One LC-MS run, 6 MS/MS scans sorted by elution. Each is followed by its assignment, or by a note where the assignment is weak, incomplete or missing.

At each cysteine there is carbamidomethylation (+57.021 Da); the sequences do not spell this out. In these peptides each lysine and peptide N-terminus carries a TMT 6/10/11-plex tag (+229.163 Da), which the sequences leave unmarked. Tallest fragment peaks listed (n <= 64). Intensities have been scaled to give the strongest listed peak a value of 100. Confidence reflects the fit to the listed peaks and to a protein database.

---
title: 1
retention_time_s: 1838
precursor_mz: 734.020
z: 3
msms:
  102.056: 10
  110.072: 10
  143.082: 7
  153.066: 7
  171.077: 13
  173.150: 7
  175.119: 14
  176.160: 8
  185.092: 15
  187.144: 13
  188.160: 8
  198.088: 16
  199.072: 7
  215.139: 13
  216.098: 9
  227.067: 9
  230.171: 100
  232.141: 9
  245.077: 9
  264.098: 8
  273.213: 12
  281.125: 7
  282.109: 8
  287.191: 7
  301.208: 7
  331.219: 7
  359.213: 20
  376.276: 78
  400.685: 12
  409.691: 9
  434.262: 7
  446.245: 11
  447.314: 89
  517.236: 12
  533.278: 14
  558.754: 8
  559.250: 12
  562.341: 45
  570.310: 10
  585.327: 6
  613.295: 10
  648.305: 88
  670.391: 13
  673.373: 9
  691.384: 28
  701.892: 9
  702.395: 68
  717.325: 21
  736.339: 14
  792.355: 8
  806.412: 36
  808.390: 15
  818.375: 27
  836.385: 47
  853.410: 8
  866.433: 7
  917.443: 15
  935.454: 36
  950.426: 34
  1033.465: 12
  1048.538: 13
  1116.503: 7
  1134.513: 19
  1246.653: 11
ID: ESSDSTNTTIEDEDAK (fairly confident, 90%)
Matched peaks: 102.056 = immonium E; 187.144 = int. TI-28; 198.088 = int. TN-18; 215.139 = int. TI; 216.098 = int. TN; 227.067 = int. ED-18; 230.171 = cleaved tag; 245.077 = int. ED; 331.219 = a_1; 359.213 = b_1; 376.276 = y_1; 446.245 = b_2; 447.314 = y_2; 533.278 = b_3; 562.341 = y_3; 648.305 = b_4; 673.373 = y_4-18; 691.384 = y_4; 717.325 = b_5-18; 806.412 = y_5; 808.390 = a_6; 818.375 = b_6-18; 836.385 = b_6; 917.443 = y_6-18; 935.454 = y_6; 950.426 = b_7; 1033.465 = b_8-18; 1048.538 = y_7; 1134.513 = b_9-18

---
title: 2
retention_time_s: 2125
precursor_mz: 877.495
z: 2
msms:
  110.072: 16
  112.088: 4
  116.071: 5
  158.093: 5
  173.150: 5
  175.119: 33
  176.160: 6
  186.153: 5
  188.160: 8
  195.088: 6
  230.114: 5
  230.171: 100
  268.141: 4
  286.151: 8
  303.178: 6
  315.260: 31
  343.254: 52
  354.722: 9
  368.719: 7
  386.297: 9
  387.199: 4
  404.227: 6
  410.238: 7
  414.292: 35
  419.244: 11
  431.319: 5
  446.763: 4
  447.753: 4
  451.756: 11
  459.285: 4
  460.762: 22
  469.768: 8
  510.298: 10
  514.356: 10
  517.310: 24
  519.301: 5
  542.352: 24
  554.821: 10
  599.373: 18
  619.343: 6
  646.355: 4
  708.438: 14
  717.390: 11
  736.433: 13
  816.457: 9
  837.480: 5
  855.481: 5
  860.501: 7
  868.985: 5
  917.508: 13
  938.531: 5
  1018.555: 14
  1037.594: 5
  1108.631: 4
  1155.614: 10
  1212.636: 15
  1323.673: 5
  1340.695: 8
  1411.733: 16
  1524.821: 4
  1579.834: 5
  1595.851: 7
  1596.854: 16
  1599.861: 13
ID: LAQGHTTVAELTQR (confident, 99%)
Matched peaks: 110.072 = immonium H; 112.088 = immonium R-17; 158.093 = y_1-17; 175.119 = y_1; 195.088 = int. GH; 230.114 = int. TQ; 230.171 = cleaved tag; 286.151 = y_2-17; 303.178 = y_2; 315.260 = a_1; 343.254 = b_1; 386.297 = a_2; 387.199 = y_3-17; 404.227 = y_3; 414.292 = b_2; 460.762 = b_7-18^2+; 469.768 = b_7^2+; 510.298 = b_8-18^2+; 514.356 = a_3; 517.310 = y_4; 519.301 = b_8^2+; 542.352 = b_3; 554.821 = b_9^2+; 599.373 = b_4; 619.343 = b_10^2+; 646.355 = y_5; 708.438 = a_5; 717.390 = y_6; 736.433 = b_5; 816.457 = y_7; 837.480 = b_6; 868.985 = p-17^2+; 917.508 = y_8; 938.531 = b_7; 1018.555 = y_9; 1037.594 = b_8; 1108.631 = b_9; 1155.614 = y_10; 1212.636 = y_11; 1323.673 = y_12-17; 1340.695 = y_12; 1411.733 = y_13

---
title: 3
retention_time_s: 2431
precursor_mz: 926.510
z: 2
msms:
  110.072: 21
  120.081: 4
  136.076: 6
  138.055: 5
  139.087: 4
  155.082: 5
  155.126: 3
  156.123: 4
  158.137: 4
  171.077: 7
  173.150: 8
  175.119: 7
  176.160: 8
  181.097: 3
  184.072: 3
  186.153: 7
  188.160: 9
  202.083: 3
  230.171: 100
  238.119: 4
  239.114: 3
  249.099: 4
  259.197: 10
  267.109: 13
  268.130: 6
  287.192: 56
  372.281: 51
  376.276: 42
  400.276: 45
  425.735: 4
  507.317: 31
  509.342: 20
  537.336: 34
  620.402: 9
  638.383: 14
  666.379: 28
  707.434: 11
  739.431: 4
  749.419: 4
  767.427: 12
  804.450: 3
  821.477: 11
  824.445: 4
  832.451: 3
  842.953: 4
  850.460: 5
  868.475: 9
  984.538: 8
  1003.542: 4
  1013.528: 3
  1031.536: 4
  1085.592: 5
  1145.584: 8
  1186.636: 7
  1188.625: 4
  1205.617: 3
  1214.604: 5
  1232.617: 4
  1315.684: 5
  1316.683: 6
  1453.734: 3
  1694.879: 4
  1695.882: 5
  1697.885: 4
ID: GIHETTFNSIM[+15.9949]K (confident, 99%)
Matched peaks: 110.072 = immonium H; 120.081 = immonium F; 184.072 = int. NS-18; 202.083 = int. NS; 230.171 = cleaved tag; 239.114 = int. HE-28; 249.099 = int. HE-18; 259.197 = a_1; 267.109 = int. HE; 287.192 = b_1; 372.281 = a_2; 376.276 = y_1; 400.276 = b_2; 425.735 = b_6-18^2+; 509.342 = a_3; 537.336 = b_3; 638.383 = a_4; 666.379 = b_4; 739.431 = a_5; 749.419 = b_5-18; 767.427 = b_5; 850.460 = b_6-18; 868.475 = b_6; 984.538 = y_6; 1085.592 = y_7; 1186.636 = y_8; 1315.684 = y_9; 1316.683 = y_9 M+1

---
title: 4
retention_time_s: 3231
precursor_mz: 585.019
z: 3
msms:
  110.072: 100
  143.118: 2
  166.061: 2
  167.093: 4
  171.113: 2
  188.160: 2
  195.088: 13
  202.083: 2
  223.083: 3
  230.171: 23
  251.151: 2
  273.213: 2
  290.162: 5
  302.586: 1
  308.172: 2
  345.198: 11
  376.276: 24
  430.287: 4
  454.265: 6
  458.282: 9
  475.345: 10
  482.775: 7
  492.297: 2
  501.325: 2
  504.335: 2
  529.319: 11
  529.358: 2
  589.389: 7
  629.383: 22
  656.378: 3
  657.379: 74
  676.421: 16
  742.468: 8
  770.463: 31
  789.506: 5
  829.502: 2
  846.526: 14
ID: LVSYTNLTQGAK (leaning, 65%)
Matched peaks: 230.171 = cleaved tag; 376.276 = y_1; 430.287 = y_2-17; 504.335 = y_3; 529.358 = b_3; 829.502 = y_6-17; 846.526 = y_6

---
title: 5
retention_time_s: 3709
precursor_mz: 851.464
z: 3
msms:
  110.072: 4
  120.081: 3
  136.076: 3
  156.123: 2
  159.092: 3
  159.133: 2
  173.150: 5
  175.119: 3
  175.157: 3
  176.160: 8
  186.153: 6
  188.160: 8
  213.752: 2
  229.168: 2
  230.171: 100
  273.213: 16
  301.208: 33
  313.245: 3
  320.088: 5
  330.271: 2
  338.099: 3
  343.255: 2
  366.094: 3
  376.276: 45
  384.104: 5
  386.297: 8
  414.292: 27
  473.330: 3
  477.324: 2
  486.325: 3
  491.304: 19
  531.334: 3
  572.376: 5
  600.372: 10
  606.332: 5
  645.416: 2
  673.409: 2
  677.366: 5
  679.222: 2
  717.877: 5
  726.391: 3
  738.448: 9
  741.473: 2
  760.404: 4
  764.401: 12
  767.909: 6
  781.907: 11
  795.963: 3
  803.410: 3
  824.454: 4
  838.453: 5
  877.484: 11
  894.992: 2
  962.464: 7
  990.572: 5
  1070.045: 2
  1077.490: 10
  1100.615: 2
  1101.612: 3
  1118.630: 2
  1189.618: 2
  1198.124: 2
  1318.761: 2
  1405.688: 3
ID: ALWCSDDKQILSADDK (confident, 99%)
Matched peaks: 159.092 = immonium W; 230.171 = cleaved tag; 273.213 = a_1; 301.208 = b_1; 376.276 = y_1; 386.297 = a_2; 414.292 = b_2; 486.325 = int. KQ; 491.304 = y_2; 572.376 = a_3; 600.372 = b_3; 606.332 = y_3; 677.366 = y_4; 717.877 = b_8^2+; 738.448 = y_9^2+; 760.404 = b_4; 764.401 = y_5; 781.907 = b_9^2+; 795.963 = y_10^2+; 838.453 = b_10^2+; 877.484 = y_6; 894.992 = b_11^2+; 962.464 = b_6; 990.572 = y_7; 1070.045 = y_14^2+; 1077.490 = b_7; 1100.615 = y_8-18; 1101.612 = y_8-17; 1118.630 = y_8

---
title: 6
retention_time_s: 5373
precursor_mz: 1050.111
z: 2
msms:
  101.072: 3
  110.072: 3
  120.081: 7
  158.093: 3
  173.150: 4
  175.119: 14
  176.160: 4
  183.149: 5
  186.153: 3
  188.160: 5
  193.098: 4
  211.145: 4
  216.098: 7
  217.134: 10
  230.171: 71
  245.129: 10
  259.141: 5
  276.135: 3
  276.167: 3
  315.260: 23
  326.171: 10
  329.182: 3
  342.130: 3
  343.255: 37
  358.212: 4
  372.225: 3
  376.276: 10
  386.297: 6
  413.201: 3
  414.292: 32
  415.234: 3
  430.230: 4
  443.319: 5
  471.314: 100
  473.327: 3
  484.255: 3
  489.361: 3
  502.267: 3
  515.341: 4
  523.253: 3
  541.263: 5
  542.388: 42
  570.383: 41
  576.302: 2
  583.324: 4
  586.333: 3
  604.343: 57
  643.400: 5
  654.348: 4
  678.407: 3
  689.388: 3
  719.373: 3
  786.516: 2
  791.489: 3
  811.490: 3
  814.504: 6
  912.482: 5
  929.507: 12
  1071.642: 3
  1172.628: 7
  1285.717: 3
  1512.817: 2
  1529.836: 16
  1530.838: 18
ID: LAGVPFLGSVPLDSQLTR (confident, 99%)
Matched peaks: 101.072 = immonium Q; 120.081 = immonium F; 158.093 = y_1-17; 175.119 = y_1; 183.149 = int. PL-28; 211.145 = int. PL; 216.098 = int. SQ; 217.134 = int. PF-28; 230.171 = cleaved tag; 245.129 = int. PF; 259.141 = y_2-17; 276.167 = y_2; 315.260 = a_1; 326.171 = int. PLD; 329.182 = int. SQL; 343.255 = b_1; 358.212 = int. PFL; 372.225 = y_3-17; 386.297 = a_2; 413.201 = int. PLDS; 414.292 = b_2; 415.234 = int. PFLG; 430.230 = int. SQLT; 443.319 = a_3; 471.314 = b_3; 502.267 = int. PFLGS; 541.263 = int. PLDSQ; 542.388 = a_4; 570.383 = b_4; 586.333 = y_5-18; 604.343 = y_5; 654.348 = int. PLDSQL; 719.373 = y_6; 814.504 = b_6; 912.482 = y_8-17; 929.507 = y_8; 1071.642 = b_9; 1172.628 = y_11; 1285.717 = y_12; 1512.817 = y_14-17; 1529.836 = y_14; 1530.838 = y_14 M+1

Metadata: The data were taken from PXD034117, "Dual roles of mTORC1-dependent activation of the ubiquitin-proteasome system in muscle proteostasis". The sample was sourced from Mus musculus. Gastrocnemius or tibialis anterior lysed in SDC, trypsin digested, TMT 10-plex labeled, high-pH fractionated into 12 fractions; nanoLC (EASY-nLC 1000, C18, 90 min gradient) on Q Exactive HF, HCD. Sample details: material: skeletal muscle. The digestion used trypsin. For these measurements the instrument was Q Exactive HF.